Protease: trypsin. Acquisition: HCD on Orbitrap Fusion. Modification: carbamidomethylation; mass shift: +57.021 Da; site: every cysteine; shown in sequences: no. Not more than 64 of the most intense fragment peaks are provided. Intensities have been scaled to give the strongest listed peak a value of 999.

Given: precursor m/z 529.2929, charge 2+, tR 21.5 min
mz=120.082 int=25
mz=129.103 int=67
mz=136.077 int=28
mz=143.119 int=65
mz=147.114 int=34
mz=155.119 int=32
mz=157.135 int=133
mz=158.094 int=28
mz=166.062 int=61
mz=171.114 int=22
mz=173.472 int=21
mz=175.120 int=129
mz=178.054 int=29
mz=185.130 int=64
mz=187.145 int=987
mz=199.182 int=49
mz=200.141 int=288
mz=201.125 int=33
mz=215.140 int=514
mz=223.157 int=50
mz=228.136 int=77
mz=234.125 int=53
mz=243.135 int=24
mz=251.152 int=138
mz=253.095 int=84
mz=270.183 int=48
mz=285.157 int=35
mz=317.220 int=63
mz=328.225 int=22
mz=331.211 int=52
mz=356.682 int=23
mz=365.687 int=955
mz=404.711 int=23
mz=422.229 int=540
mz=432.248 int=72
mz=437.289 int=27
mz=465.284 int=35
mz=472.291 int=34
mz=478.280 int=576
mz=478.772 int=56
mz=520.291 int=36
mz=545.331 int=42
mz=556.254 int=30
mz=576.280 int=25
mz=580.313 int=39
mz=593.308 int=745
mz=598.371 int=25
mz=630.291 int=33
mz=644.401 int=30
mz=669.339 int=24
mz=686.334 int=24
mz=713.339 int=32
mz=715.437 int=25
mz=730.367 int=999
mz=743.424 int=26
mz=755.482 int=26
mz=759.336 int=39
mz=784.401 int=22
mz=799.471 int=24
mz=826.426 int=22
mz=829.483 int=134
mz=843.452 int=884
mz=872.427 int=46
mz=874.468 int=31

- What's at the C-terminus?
  R, that is, arginine.

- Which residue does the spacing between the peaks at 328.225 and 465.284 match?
  Difference 137.059, in line with histidine (H) (residue mass 137.059).

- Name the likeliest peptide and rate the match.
  TIIHDFGVR, almost certain, 99%

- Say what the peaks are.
  immonium F = 120.082; y1-NH3 = 158.094; y1 = 175.120; a2 = 187.145; b2 = 215.140; internal-IH-CO = 223.157; internal-IH = 251.152; internal-HD = 253.095; b3 = 328.225; y3 = 331.211; y6-H2O²⁺ = 356.682; y6²⁺ = 365.687; y7²⁺ = 422.229; a4 = 437.289; b4 = 465.284; y4 = 478.280; y8²⁺ = 478.772; prec-H2O²⁺ = 520.291; y5-NH3 = 576.280; b5 = 580.313; y5 = 593.308; y6-NH3 = 713.339; y6 = 730.367; b7 = 784.401; y7-NH3 = 826.426; y7 = 843.452

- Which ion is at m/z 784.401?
  The m/z 784.401 peak is b7, meaning the first 7 residues (TIIHDFG), charge 1+.

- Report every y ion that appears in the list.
  y1, y3, y4, y5, y6, y7 and y8.